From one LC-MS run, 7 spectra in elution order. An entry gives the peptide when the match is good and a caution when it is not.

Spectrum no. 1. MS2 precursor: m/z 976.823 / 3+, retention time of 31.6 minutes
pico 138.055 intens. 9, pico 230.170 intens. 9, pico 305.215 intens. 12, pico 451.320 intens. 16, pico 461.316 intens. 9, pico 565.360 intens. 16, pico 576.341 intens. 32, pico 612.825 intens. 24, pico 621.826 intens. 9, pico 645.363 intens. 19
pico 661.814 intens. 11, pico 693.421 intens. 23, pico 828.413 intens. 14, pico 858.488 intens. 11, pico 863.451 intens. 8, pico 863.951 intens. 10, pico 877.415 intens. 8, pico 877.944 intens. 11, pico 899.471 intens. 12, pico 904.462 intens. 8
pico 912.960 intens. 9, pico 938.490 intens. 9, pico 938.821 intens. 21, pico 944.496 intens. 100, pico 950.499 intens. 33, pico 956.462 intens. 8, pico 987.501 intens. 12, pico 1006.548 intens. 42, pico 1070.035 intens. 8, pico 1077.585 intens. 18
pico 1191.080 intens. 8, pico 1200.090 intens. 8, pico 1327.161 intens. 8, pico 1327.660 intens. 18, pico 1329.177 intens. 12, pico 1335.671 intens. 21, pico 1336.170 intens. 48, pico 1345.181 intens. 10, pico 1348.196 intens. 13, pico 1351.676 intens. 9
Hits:
1) [TMTpro]-RDS[Phospho]GRPPGDSSGQAVAPSEGANK[TMTpro] 99%
Chemical formula: C105[13C]14H197N34[15N]4O45P
Theoretical neutral mass: 2927.4384 Da
Intensity explained: 36%
Taxon: Homo sapiens
Observed mass: 2927.447 Da
Assigned peaks:
| m/z | ion |
|---|---|
| 305.215 | intact tag |
| 451.320 | y1 |
| 461.316 | b1 |
| 565.360 | y2 |
| 576.341 | b2 |
| 612.825 | b9-H3PO4^2 |
| 645.363 | b3-H3PO4 |
| 661.814 | b9^2 |
| 693.421 | y4 |
| 858.488 | b5-H3PO4 |
| 912.960 | b16-H3PO4^2 |
| 956.462 | b5 |
| 1006.548 | y7 |
| 1077.585 | y8 |

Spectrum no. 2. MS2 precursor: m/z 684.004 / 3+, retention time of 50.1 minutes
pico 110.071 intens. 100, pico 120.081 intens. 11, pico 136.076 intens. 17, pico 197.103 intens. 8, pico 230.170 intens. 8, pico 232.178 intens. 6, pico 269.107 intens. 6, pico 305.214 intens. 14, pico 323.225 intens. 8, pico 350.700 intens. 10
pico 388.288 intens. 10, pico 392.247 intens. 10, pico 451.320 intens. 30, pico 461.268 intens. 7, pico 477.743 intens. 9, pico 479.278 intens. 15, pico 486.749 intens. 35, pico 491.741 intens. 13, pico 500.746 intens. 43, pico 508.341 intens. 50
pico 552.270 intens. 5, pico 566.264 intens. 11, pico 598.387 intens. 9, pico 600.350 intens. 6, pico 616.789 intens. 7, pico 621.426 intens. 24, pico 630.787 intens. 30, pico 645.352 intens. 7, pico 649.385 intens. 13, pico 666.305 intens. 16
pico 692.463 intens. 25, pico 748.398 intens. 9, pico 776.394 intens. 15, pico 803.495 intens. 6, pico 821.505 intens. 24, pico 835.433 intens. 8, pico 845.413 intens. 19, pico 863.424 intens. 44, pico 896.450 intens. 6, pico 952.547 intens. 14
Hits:
1) [TMTpro]-SSPS[Phospho]MSHMEALGK[TMTpro] 75%
2) [TMTpro]-SSPSMS[Phospho]HMEALGK[TMTpro] 20%
3) [TMTpro]-SS[Phospho]PSMSHMEALGK[TMTpro] 5%
Localization is not certain.
Taxon: Homo sapiens
Observed mass: 2048.990 Da
Assigned peaks for the first candidate:
| m/z | ion |
|---|---|
| 110.071 | Imm-H |
| 269.107 | internal-HM |
| 305.214 | intact tag |
| 392.247 | b1 |
| 451.320 | y1 |
| 461.268 | b2-H2O |
| 479.278 | b2 |
| 500.746 | b7-H3PO4^2 |
| 508.341 | y2 |
| 566.264 | b8-H3PO4^2 |
| 621.426 | y3 |
| 630.787 | b9-H3PO4^2 |
| 645.352 | b4-H3PO4 |
| 666.305 | b10-H3PO4^2 |
| 692.463 | y4 |
| 776.394 | b5-H3PO4 |
| 803.495 | y5-H2O |
| 821.505 | y5 |
| 863.424 | b6-H3PO4 |
| 952.547 | y6 |

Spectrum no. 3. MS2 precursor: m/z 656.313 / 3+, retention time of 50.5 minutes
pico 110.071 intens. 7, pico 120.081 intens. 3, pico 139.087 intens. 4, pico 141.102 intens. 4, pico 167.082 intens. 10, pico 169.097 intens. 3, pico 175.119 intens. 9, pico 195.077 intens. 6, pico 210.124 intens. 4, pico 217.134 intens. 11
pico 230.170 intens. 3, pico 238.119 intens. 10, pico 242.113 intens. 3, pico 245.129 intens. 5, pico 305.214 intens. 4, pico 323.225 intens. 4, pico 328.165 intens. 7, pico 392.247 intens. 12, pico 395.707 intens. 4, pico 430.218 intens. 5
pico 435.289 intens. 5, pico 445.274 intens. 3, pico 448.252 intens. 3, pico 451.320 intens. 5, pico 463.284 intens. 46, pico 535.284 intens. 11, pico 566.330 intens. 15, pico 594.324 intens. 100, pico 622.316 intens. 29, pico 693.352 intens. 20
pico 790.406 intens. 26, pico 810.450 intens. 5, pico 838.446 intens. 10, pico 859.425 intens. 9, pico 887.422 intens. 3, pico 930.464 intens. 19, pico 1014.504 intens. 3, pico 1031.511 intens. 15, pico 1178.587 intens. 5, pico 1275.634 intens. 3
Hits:
1) [TMTpro]-SAMPFTAS[Phospho]PASSTTAR 99%
Chemical formula: C74[13C]7H133N20[15N]2O30PS
Theoretical neutral mass: 1965.9192 Da
Intensity explained: 85%
Taxon: Homo sapiens
Observed mass: 1965.917 Da
Assigned peaks:
| m/z | ion |
|---|---|
| 120.081 | Imm-F |
| 141.102 | internal-PA-CO |
| 169.097 | internal-PA |
| 175.119 | y1 |
| 217.134 | internal-PF-CO |
| 245.129 | internal-PF |
| 305.214 | intact tag |
| 392.247 | b1 |
| 395.707 | y8^2 |
| 430.218 | y9-H3PO4^2 |
| 435.289 | a2 |
| 445.274 | b2-H2O |
| 448.252 | y4 |
| 463.284 | b2 |
| 535.284 | y5 |
| 566.330 | a3 |
| 594.324 | b3 |
| 622.316 | y6 |
| 693.352 | y7 |
| 790.406 | y8 |
| 810.450 | a5 |
| 838.446 | b5 |
| 859.425 | y9-H3PO4 |
| 930.464 | y10-H3PO4 |
| 1031.511 | y11-H3PO4 |
| 1178.587 | y12-H3PO4 |
| 1275.634 | y13-H3PO4 |

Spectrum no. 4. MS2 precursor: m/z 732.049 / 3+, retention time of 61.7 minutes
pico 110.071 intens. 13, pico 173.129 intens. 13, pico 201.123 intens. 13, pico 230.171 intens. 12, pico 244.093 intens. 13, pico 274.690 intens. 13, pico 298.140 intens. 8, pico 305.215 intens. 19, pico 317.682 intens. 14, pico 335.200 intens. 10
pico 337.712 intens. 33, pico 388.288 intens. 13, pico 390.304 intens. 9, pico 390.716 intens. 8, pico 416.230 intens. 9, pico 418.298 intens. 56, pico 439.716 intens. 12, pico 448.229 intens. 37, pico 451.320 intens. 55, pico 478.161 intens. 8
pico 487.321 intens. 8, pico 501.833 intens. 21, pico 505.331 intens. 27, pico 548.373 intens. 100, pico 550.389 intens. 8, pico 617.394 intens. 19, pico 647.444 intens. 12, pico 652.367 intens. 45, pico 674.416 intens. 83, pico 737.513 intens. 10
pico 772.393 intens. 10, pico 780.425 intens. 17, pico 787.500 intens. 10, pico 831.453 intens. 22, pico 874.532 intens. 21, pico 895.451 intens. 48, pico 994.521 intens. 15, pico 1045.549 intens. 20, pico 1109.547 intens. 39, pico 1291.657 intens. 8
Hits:
1) [TMTpro]-ISM[Oxidation]QDVDLSLGS[Phospho]PK[TMTpro] 99%
Chemical formula: C79[13C]14H159N18[15N]4O33PS
Theoretical neutral mass: 2193.1249 Da
Intensity explained: 79%
Taxon: Homo sapiens
Observed mass: 2193.125 Da
Assigned peaks:
| m/z | ion |
|---|---|
| 173.129 | internal-LS-CO |
| 201.123 | internal-LS |
| 244.093 | internal-QD |
| 274.690 | y2^2 |
| 305.215 | intact tag |
| 337.712 | y4-H3PO4^2 |
| 390.304 | a1 |
| 418.298 | b1 |
| 451.320 | y1 |
| 478.161 | internal-SM[Oxidation]QD |
| 487.321 | b2-H2O |
| 505.331 | b2 |
| 548.373 | y2 |
| 617.394 | y3-H3PO4 |
| 652.367 | b3 |
| 674.416 | y4-H3PO4 |
| 772.393 | y4 |
| 780.425 | b4 |
| 787.500 | y5-H3PO4 |
| 831.453 | b5-CH4SO |
| 874.532 | y6-H3PO4 |
| 895.451 | b5 |
| 994.521 | b6 |
| 1045.549 | b7-CH4SO |
| 1109.547 | b7 |
| 1291.657 | b9-H2O |

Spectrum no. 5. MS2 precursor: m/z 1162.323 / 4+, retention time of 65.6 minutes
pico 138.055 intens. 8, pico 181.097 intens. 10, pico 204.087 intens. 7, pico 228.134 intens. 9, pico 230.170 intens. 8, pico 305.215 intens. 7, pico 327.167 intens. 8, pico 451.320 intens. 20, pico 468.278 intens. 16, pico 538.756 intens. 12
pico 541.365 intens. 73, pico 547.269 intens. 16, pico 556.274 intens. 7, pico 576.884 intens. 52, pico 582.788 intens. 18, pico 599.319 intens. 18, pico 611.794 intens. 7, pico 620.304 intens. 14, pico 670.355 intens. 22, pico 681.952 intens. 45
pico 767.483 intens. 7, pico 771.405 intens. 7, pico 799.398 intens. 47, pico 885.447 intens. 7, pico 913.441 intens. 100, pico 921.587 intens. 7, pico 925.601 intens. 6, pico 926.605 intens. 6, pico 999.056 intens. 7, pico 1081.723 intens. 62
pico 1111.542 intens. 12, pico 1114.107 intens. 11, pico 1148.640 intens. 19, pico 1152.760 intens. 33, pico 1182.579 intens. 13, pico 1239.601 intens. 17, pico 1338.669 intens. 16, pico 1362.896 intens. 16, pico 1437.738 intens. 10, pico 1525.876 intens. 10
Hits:
1) [TMTpro]-YMAENPTAGVVQEEEEDNLEYDS[Phospho]DGNPIAPTK[TMTpro]K[TMTpro] 70%
2) [TMTpro]-YMAENPTAGVVQEEEEDNLEY[Phospho]DSDGNPIAPTK[TMTpro]K[TMTpro] 20%
Localization is not certain.
Taxon: Homo sapiens
Observed mass: 4645.263 Da
Assigned peaks for the first candidate:
| m/z | ion |
|---|---|
| 228.134 | internal-VQ |
| 305.215 | intact tag |
| 327.167 | internal-PTAG |
| 451.320 | y1 |
| 468.278 | b1 |
| 541.365 | y4^2 |
| 576.884 | y5^2 |
| 599.319 | b2 |
| 670.355 | b3 |
| 681.952 | y7^2 |
| 767.483 | y9^2 |
| 771.405 | a4 |
| 799.398 | b4 |
| 885.447 | a5 |
| 913.441 | b5 |
| 1081.723 | y4 |
| 1111.542 | b7 |
| 1152.760 | y5 |
| 1182.579 | b8 |
| 1239.601 | b9 |
| 1338.669 | b10 |
| 1362.896 | y7 |
| 1437.738 | b11 |

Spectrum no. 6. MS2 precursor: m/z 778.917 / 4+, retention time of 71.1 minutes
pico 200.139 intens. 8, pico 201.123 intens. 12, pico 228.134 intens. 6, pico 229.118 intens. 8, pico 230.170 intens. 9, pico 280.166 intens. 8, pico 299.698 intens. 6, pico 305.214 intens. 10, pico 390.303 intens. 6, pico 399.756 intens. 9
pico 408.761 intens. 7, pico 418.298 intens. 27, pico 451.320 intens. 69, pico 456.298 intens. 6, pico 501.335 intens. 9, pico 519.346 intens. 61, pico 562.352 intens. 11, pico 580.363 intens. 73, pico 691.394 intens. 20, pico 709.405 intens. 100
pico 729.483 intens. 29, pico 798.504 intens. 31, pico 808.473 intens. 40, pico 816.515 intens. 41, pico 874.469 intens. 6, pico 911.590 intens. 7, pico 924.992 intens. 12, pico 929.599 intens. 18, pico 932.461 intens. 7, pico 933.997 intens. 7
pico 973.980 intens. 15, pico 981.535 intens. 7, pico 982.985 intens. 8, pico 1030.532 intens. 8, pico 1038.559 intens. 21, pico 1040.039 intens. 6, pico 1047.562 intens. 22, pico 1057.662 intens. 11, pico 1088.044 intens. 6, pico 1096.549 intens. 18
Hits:
1) [TMTpro]-ITPLSLQTQGSS[Phospho]HETLNIVEEK[TMTpro] 35%
2) [TMTpro]-ITPLSLQTQGS[Phospho]SHETLNIVEEK[TMTpro] 35%
3) [TMTpro]-ITPLSLQT[Phospho]QGSSHETLNIVEEK[TMTpro] 20%
Localization is not certain.
Taxon: Homo sapiens
Observed mass: 3111.639 Da
Assigned peaks for the first candidate:
| m/z | ion |
|---|---|
| 200.139 | internal-LN-CO |
| 201.123 | internal-LS |
| 228.134 | internal-LN |
| 229.118 | internal-VE |
| 305.214 | intact tag |
| 390.303 | a1 |
| 418.298 | b1 |
| 451.320 | y1 |
| 501.335 | b2-H2O |
| 519.346 | b2 |
| 562.352 | y2-H2O |
| 580.363 | y2 |
| 691.394 | y3-H2O |
| 709.405 | y3 |
| 729.483 | b4 |
| 798.504 | b5-H2O |
| 808.473 | y4 |
| 816.515 | b5 |
| 911.590 | b6-H2O |
| 929.599 | b6 |
| 932.461 | b14^2 |
| 933.997 | b15-H3PO4^2 |
| 973.980 | b15-H2O^2 |
| 982.985 | b15^2 |
| 1030.532 | b16-H2O^2 |
| 1047.562 | b17-H3PO4^2 |
| 1057.662 | b7 |
| 1088.044 | b17-NH3^2 |
| 1096.549 | b17^2 |

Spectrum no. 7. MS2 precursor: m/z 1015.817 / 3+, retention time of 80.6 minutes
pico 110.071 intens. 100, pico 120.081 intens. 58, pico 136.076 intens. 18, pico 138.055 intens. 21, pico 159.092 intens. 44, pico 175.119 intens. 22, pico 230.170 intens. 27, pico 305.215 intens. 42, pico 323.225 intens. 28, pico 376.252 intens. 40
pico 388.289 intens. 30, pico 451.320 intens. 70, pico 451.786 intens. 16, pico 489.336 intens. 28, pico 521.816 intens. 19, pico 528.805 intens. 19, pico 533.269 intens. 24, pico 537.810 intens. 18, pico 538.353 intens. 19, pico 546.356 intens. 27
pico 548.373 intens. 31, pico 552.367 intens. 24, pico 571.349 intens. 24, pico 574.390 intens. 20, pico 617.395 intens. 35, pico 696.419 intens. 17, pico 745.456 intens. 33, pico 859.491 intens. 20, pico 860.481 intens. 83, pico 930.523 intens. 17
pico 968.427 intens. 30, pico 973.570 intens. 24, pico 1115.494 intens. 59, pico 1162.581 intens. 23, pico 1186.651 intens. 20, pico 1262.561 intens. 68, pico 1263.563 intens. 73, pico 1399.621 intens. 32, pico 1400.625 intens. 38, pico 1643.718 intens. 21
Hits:
1) [TMTpro]-ALGAQDLTEAEGWHFFC[Carbamidomethyl]FQGEATR 99%
Chemical formula: C130[13C]7H198N34[15N]2O41S
Theoretical neutral mass: 3044.4411 Da
Intensity explained: 63%
Taxon: Homo sapiens
Observed mass: 3044.429 Da
Assigned peaks:
| m/z | ion |
|---|---|
| 110.071 | Imm-H |
| 120.081 | Imm-F |
| 159.092 | Imm-W |
| 175.119 | y1 |
| 305.215 | intact tag |
| 376.252 | b1 |
| 489.336 | b2 |
| 533.269 | y5 |
| 546.356 | b3 |
| 617.395 | b4 |
| 745.456 | b5 |
| 860.481 | b6 |
| 968.427 | y8 |
| 973.570 | b7 |
| 1115.494 | y9 |
| 1262.561 | y10 |
| 1263.563 | y10 M+1 |
| 1399.621 | y11 |
| 1400.625 | y11 M+1 |

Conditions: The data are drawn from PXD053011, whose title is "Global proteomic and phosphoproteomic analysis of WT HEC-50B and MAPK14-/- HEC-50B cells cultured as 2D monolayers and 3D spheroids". Sample origin: Homo sapiens. The study asks how 3D spheroid culture, which mimics malignant peritoneal effusion, changes the proteome and phosphoproteome of high grade endometrial carcinoma cells, and whether the kinase MAPK14 (p38a) is needed for these changes. Wild type and MAPK14 knockout HEC-50B cells were grown as 2D monolayers or 3D spheroids for 12 days in biological triplicate, then TMTpro 16plex labelled and pooled. These runs are the phosphopeptide-enriched fractions of the pooled plex. CSK lysis, reduction/alkylation, LysC/trypsin digestion, TMTpro 16plex labelling, pooling, high pH reversed-phase fractionation, Fe-NTA phosphopeptide enrichment; nanoLC on Aurora C18, 100 min gradient, Orbitrap Exploris 480 turboTMTpro, HCD. Experimental condition: strain: HEC-50B; material: cells; time: 12 days culture; extract: phosphopeptides (Fe-NTA enrichment); mixed conditions: wild type and MAPK14 knockout, 2D monolayer and 3D spheroid; fraction: 2. The digestion used trypsin. Run on Orbitrap Exploris 480, fragmented with HCD.